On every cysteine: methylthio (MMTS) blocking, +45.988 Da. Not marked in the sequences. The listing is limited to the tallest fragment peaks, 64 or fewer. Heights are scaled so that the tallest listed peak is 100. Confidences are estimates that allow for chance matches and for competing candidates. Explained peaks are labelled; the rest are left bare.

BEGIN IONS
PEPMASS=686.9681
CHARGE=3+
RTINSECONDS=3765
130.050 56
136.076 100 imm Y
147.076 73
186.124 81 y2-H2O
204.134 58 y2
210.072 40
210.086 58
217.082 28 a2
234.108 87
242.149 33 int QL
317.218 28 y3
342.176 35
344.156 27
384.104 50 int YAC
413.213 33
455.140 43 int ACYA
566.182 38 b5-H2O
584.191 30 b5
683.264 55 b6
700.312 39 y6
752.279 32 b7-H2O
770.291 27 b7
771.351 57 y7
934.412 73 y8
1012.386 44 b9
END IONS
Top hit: EDHSDVSNQLYACYAIGK (high)
PTMs: only the fixed ones | Formula: C87H131N23O31S2 | Mass error: +0.1 ppm | Share of listed intensity explained: 67% | Cleavages seen: 9 of 17 | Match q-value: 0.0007 | Protein: V-type proton ATPase subunit B 1 (vha-12, Q19626) | Location: 393-410 | Protein's organism: Caenorhabditis elegans | Precursor neutral mass: 2057.882 Da

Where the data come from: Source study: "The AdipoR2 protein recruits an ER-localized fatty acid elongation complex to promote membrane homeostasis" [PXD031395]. Species listed for the study: Caenorhabditis elegans and Homo sapiens. The sample: material: whole worms; genotype: HA::PAQR-2 (endogenous tag); extract: anti-HA immunoprecipitate; method: Q Exactive HF, HCD. Proteolytic enzyme: trypsin. Fragmentation method: HCD.